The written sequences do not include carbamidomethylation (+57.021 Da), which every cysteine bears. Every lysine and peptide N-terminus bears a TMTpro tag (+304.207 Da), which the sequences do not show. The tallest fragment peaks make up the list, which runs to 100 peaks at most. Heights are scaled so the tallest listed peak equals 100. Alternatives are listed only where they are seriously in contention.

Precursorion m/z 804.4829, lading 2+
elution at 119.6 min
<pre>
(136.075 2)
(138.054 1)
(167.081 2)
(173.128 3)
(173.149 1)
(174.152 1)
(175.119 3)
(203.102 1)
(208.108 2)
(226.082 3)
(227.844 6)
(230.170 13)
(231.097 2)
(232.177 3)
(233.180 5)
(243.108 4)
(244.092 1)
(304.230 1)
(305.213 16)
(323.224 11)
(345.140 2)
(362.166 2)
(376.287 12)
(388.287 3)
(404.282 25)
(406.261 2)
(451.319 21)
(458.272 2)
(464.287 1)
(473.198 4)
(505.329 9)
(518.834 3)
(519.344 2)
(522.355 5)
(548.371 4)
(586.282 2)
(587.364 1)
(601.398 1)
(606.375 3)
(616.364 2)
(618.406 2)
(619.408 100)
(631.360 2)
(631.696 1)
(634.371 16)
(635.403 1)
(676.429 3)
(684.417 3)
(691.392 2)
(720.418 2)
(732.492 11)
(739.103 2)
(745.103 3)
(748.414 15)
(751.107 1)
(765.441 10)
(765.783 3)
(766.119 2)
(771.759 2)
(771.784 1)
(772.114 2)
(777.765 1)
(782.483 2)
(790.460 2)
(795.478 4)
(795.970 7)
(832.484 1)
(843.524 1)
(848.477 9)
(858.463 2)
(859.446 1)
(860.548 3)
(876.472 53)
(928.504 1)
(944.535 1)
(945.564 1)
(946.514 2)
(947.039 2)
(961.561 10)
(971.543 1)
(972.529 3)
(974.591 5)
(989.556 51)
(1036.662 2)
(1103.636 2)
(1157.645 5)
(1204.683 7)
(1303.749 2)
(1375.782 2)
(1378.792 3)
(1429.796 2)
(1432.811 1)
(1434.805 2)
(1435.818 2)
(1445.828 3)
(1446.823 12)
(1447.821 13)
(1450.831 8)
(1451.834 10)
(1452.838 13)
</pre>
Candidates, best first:
1) VTENQIPAK (secure)
PTMs: only the fixed ones | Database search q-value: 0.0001 | Source protein: Anillin (ANLN, Q9NQW6) | Protein positions: 492-500 | Protein's organism: Homo sapiens | Measured neutral mass: 1606.951 Da
Matched peaks:
| m/z | ion |
|---|---|
| 203.10 | TE-CO internal |
| 226.08 | EN-H2O internal |
| 231.10 | TE internal |
| 243.11 | NQ internal |
| 244.09 | EN internal |
| 305.21 | tag ion |
| 345.14 | TEN internal |
| 376.29 | a1 |
| 404.28 | b1 |
| 451.32 | y1 |
| 473.20 | TENQ internal |
| 505.33 | b2 |
| 522.36 | y2 |
| 601.40 | y3-H2O |
| 606.38 | a3 |
| 616.36 | b3-H2O |
| 619.41 | y3 |
| 634.37 | b3 |
| 720.42 | a4 |
| 732.49 | y4 |
| 748.41 | b4 |
| 795.48 | parent-H2O++ |
| 795.97 | parent-NH3++ |
| 843.52 | y5-NH3 |
| 848.48 | a5 |
| 858.46 | b5-H2O |
| 859.45 | b5-NH3 |
| 860.55 | y5 |
| 876.47 | b5 |
| 961.56 | a6 |
| 971.54 | b6-H2O |
| 972.53 | b6-NH3 |
| 974.59 | y6 |
| 989.56 | b6 |
| 1103.64 | y7 |
| 1157.65 | b8 |
| 1204.68 | y8 |

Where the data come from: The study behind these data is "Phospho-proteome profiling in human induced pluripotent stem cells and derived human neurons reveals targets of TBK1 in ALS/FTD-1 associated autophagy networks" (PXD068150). The sample was taken from Homo sapiens. Experimental condition: method: TMTpro 18-plex, Orbitrap HCD MS2. Protein digestion was performed with trypsin. The spectra were recorded with HCD fragmentation.